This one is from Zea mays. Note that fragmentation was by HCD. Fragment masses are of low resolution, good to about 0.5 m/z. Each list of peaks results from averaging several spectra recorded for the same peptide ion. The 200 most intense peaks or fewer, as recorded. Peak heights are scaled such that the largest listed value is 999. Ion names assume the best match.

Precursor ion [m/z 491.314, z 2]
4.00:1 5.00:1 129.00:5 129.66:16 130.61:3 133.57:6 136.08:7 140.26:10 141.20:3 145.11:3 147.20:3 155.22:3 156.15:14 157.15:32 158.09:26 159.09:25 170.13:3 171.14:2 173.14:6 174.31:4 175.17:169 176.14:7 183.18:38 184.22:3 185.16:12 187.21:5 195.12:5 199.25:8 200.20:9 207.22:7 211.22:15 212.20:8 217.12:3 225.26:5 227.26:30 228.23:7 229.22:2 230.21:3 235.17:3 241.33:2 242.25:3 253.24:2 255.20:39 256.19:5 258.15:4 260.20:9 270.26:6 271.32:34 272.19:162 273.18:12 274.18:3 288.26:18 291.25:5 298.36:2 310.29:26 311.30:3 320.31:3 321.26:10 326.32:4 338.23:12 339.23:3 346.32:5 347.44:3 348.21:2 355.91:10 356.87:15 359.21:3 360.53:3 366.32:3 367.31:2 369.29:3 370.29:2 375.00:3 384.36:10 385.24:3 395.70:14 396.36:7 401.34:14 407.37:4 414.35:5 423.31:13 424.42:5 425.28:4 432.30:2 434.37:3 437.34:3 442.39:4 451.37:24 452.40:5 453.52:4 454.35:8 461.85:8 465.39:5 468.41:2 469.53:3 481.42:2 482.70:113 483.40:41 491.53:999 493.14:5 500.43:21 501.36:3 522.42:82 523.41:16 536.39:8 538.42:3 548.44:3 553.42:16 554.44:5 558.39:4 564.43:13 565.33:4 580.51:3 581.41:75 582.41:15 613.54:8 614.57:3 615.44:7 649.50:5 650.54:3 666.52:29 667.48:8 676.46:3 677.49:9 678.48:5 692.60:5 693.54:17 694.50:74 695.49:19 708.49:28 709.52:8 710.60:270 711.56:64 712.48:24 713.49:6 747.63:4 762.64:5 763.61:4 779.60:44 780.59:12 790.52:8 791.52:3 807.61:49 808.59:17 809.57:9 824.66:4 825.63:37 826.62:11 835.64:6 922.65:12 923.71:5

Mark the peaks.
y(1)-H2O: 157.15
y(1): 175.17
b(2)-NH3: 255.20
y(2)-H2O: 270.26
y(2)-NH3: 271.32
b(2): 272.19
y(2): 288.26
y(3)-NH3: 384.36
y(3)-NH3 isotope: 385.24
y(3): 401.34
a(4): 454.35
p-H2O++: 482.70
y(4): 500.43
y(4) isotope: 501.36
a(5): 553.42
b(5)-NH3: 564.43
b(5)-NH3 isotope: 565.33
b(5): 581.41
b(5) isotope: 582.41
y(5): 613.54
y(5) isotope: 614.57
a(6): 666.52
b(6)-NH3: 677.49
b(6)-NH3 isotope: 678.48
y(6)-NH3: 693.54
b(6): 694.50
b(6) isotope: 695.49
y(6): 710.60
y(6) isotope: 711.56
a(7): 779.60
b(7)-NH3: 790.52
b(7)-NH3 isotope: 791.52
b(7): 807.61
b(7) isotope: 808.59
y(7): 825.63
y(7) isotope: 826.62

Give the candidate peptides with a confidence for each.
RDPLVILR, probability 99%

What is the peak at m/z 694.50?
The annotation at m/z 694.50 is b(6), which stands for the first 6 residues (RDPLVI), charge 1+.

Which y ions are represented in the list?
y1, y2, y3, y4, y5, y6 and y7.

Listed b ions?
b2, b5, b6 and b7.